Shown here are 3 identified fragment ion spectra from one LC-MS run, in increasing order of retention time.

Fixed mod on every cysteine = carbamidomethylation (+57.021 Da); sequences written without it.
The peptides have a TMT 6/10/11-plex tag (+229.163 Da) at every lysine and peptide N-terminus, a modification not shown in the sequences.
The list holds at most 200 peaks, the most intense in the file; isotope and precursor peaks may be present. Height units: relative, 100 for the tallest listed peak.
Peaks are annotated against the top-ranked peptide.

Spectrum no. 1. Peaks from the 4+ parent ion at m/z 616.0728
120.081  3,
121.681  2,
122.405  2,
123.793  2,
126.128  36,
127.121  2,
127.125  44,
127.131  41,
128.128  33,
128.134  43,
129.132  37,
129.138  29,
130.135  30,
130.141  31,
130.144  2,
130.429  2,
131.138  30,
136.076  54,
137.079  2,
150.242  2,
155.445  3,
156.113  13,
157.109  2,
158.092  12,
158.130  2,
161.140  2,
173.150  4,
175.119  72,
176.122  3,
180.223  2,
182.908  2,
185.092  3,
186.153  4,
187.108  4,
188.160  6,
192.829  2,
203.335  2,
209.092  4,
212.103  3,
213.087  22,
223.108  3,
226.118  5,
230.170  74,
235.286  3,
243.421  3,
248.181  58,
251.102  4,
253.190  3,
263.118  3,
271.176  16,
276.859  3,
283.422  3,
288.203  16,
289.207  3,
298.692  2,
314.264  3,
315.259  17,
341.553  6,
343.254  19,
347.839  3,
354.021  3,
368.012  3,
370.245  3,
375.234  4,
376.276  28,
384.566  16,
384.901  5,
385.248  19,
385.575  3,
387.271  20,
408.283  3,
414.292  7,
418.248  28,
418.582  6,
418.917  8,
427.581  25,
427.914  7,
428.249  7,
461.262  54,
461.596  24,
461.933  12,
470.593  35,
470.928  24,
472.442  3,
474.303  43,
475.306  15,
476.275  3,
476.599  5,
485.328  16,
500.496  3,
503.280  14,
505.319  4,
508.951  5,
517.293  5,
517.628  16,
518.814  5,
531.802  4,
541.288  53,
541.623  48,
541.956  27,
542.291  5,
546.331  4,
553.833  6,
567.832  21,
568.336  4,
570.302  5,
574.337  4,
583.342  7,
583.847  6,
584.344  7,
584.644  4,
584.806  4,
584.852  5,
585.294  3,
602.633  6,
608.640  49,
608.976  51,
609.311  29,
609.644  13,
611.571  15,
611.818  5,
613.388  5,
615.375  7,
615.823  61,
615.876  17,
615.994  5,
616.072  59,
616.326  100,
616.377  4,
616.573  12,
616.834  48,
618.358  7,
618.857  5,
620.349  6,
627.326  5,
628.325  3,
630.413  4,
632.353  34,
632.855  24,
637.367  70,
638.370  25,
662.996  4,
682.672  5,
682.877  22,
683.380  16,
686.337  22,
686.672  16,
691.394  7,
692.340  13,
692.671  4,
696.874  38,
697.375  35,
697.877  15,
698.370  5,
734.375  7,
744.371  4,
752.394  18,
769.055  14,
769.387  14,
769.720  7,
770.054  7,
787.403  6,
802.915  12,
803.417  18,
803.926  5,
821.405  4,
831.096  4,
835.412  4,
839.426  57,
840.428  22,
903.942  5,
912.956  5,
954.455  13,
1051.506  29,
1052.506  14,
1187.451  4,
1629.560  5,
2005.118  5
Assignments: 175.119: y1 +R, 288.203: y2 +I, 387.271: y3 +V, 474.303: y4 +S, 637.367: y5 +Y, 752.394: y6 +D, 839.426: y7 +S, 954.455: y8 +D, 1051.506: y9 +P, 343.254: b1 +I, 414.292: b2 +A, 485.328: b3 +A, 613.388: b4 +Q, 385.248: b5++ +R, 341.553: b7+++ +PR, 384.566: b8+++ +E, 427.581: b9+++ +E, 470.593: b10+++ +E, 541.288: b12+++ +PD, 570.302: b13+++ +S, 608.640: b14+++ +D, 662.996: b15+++ +Y, 157.109: y1-H2O, 158.092: y1-NH3, 271.176: y2-NH3, 370.245: y3-NH3, 567.832: b8-NH3++, 632.353: b9-NH3++, 696.874: b10-NH3++, 802.915: b12-NH3++, 903.942: b14-NH3++, 315.259: a1, 611.571: precursor-NH3++++, 615.823: precursor++++, 185.092: PD-CO internal, 187.108: SV internal, 213.087: PD internal, 223.108: YS-CO internal, 251.102: YS internal, 136.076: immonium Y, 230.170: whole tag, 126.128: reporter, 127.121: reporter, 127.125: reporter, 127.131: reporter, 128.128: reporter, 128.134: reporter, 129.132: reporter, 129.138: reporter, 130.135: reporter, 130.141: reporter, 130.144: reporter, 131.138: reporter, 137.079: immonium Y isotope, 176.122: y1 isotope, 289.207: y2 isotope, 384.901: b8+++ isotope, 427.914: b9+++ isotope, 428.249: b9+++ 2nd isotope, 470.928: b10+++ isotope, 475.306: y4 isotope, 541.623: b12+++ isotope, 541.956: b12+++ 2nd isotope, 542.291: b12+++ 3rd isotope, 568.336: b8-NH3++ isotope, 608.976: b14+++ isotope, 609.311: b14+++ 2nd isotope, 609.644: b14+++ 3rd isotope, 611.818: precursor-NH3++++ isotope, 616.072: precursor++++ isotope, 616.326: precursor++++ 2nd isotope, 616.573: precursor++++ 3rd isotope, 632.855: b9-NH3++ isotope, 638.370: y5 isotope, 697.375: b10-NH3++ isotope, 697.877: b10-NH3++ 2nd isotope, 803.417: b12-NH3++ isotope, 840.428: y7 isotope, 1052.506: y9 isotope
What it could be:
  IAAQRPREEEPDSDYSVIR selected as M+1 | 0.99
Theoretical neutral mass: 2459.2608 Da
Cleavages seen: 17 of 18
Taxon: Homo sapiens
Neutral mass: 2460.262 Da (M+1 peak)

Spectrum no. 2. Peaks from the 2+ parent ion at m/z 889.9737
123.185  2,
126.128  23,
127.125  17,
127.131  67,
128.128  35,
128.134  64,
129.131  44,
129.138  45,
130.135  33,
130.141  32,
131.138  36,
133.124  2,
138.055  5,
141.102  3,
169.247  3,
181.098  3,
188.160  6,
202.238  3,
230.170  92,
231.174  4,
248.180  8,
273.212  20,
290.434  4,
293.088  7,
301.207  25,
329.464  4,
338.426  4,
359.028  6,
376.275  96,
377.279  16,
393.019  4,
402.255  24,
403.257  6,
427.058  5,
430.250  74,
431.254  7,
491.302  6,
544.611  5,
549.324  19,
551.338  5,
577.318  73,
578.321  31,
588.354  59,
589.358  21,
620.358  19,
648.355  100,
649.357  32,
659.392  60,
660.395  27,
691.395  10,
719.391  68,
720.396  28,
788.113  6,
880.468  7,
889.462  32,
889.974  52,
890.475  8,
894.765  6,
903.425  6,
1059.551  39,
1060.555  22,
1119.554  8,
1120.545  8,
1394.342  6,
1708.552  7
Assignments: 376.275: y1 +K, 491.302: y2 +D, 588.354: y3 +P, 659.392: y4 +A, 1059.551: y8, 301.207: b1 +A, 430.250: b2 +E, 577.318: b3 +F, 648.355: b4 +A, 719.391: b5 +A, 1119.554: b9, 273.212: a1, 402.255: a2, 549.324: a3, 620.358: a4, 691.395: a5, 880.468: precursor-H2O++, 230.170: whole tag, 126.128: reporter, 127.125: reporter, 127.131: reporter, 128.128: reporter, 128.134: reporter, 129.131: reporter, 129.138: reporter, 130.135: reporter, 130.141: reporter, 131.138: reporter, 231.174: whole tag isotope, 377.279: y1 isotope, 403.257: a2 isotope, 431.254: b2 isotope, 578.321: b3 isotope, 589.358: y3 isotope, 649.357: b4 isotope, 660.395: y4 isotope, 720.396: b5 isotope, 1060.555: y8 isotope
What it could be:
  AEFAAPSTDAPDK selected as M+1 | 0.99
Theoretical neutral mass: 1776.9300 Da
Cleavages seen: 9 of 12
Taxon: Homo sapiens
Neutral mass: 1777.933 Da (M+1 peak)

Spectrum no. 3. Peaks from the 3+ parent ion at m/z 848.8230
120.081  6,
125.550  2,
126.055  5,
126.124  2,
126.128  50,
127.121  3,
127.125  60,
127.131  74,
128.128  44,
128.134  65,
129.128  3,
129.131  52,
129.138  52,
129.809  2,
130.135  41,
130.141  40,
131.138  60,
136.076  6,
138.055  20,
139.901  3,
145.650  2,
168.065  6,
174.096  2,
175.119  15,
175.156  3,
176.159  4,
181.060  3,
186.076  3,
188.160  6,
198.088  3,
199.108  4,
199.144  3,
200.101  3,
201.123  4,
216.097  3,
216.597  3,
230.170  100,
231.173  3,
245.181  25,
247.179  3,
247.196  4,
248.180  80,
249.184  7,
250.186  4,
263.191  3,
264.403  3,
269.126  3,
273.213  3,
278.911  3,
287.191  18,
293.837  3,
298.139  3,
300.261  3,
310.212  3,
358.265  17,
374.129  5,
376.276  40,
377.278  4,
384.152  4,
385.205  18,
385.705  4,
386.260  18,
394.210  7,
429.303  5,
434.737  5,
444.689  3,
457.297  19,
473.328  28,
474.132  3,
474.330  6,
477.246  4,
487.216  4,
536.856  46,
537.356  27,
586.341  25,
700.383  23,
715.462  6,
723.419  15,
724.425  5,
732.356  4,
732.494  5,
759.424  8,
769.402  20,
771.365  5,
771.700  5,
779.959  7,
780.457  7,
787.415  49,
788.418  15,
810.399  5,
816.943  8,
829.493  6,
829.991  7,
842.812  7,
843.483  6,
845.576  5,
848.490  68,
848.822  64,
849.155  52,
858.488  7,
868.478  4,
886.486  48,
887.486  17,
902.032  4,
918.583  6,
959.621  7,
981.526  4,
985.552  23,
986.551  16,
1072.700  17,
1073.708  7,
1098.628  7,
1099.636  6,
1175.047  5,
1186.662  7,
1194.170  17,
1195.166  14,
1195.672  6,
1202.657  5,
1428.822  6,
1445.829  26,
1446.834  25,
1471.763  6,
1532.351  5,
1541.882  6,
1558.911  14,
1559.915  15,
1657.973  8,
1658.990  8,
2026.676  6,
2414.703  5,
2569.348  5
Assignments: 376.276: y1 +K, 732.494: y4 +SLR, 845.576: y5 +L, 959.621: y6 +N, 1072.700: y7 +I, 536.856: y7++, 1445.829: y11, 723.419: y11++, 1558.911: y12 +I, 779.959: y12++, 1657.973: y13 +V, 829.493: y13++, 287.191: b1 +G, 386.260: b2 +V, 457.297: b3 +A, 586.341: b4 +E, 700.383: b5 +N, 787.415: b6 +S, 886.486: b7 +V, 985.552: b8 +V, 1098.628: b9 +I, 1471.763: b13, 715.462: y4-NH3, 1541.882: y12-NH3, 769.402: b6-H2O, 868.478: b7-H2O, 358.265: a2, 429.303: a3, 759.424: a6, 858.488: a7, 842.812: precursor-NH3+++, 848.490: precursor+++, 199.144: VV internal, 201.123: IS internal, 374.129: SNGD internal, 230.170: whole tag, 126.124: reporter, 126.128: reporter, 127.121: reporter, 127.125: reporter, 127.131: reporter, 128.128: reporter, 128.134: reporter, 129.128: reporter, 129.131: reporter, 129.138: reporter, 130.135: reporter, 130.141: reporter, 131.138: reporter, 231.173: whole tag isotope, 377.278: y1 isotope, 537.356: y7++ isotope, 780.457: y12++ isotope, 788.418: b6 isotope, 829.991: y13++ isotope, 848.822: precursor+++ isotope, 849.155: precursor+++ 2nd isotope, 887.486: b7 isotope, 986.551: b8 isotope, 1073.708: y7 isotope, 1099.636: b9 isotope, 1446.834: y11 isotope, 1559.915: y12 isotope
What it could be:
  GVAENSVVISNGDINLSLRK selected as M+1 | 0.99
Theoretical neutral mass: 2542.4484 Da
Cleavages seen: 14 of 19
Taxon: Homo sapiens
Neutral mass: 2543.447 Da (M+1 peak)

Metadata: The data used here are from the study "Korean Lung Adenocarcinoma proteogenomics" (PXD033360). Organism of origin: Homo sapiens. Recorded for this sample: material: lung tissue; clinical group: never-smoker lung adenocarcinoma without EGFR or ALK alteration; extract: tryptic peptides, high-pH reversed-phase fraction, global proteome; fraction: 2. Proteins were proteolysed with trypsin. Instrument used: Q Exactive. Fragmentation used: HCD.